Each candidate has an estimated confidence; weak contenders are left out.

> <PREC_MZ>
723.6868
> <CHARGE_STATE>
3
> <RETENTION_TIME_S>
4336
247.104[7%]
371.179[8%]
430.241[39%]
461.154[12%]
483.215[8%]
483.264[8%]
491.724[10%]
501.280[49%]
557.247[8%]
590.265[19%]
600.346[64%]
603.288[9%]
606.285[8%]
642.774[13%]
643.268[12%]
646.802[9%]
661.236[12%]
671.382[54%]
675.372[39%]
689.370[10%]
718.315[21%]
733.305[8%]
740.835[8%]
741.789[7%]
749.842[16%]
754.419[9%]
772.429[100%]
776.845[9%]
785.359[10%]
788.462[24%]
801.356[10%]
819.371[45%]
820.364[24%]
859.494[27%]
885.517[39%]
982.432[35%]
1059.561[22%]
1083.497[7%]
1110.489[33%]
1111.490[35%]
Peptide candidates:
1) RSMIDDTYQC[Propionamide]LTAVAGTPR	very strong, 99%
Modifications: propionamide on C10; Molecular formula: C90H149N27O31S2; Calculated mass: 2168.0354 Da; Precursor error: +1.4 ppm; Bond coverage: 11 of 18; Protein: Neurochondrin (NCDN, Q9UBB6); Measured neutral mass: 2168.039 Da
Identified fragments: y4 (430.241), y5 (501.280), y6 (600.346), y7 (671.382), y8 (772.429), y9 (885.517), y10 (1059.561), b5 (603.288), b6 (718.315), b7 (819.371), b8 (982.432), b8(2+) (491.724), b9 (1110.489), b10(2+) (642.774), b12(2+) (749.842), b13(2+) (785.359), y5-18 (483.264), y8-18 (754.419), b7-18 (801.356), b12-18(2+) (740.835), b13-17(2+) (776.845), b9 13C (1111.490)

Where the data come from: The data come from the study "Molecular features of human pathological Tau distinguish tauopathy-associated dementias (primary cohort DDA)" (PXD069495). This sample is of Homo sapiens origin. Recorded for this sample: material: cerebral cortex; clinical group: Alzheimer disease; extract: sarkosyl-insoluble fraction. Proteins were cut into peptides with trypsin. Acquisition was done on timsTOF Pro.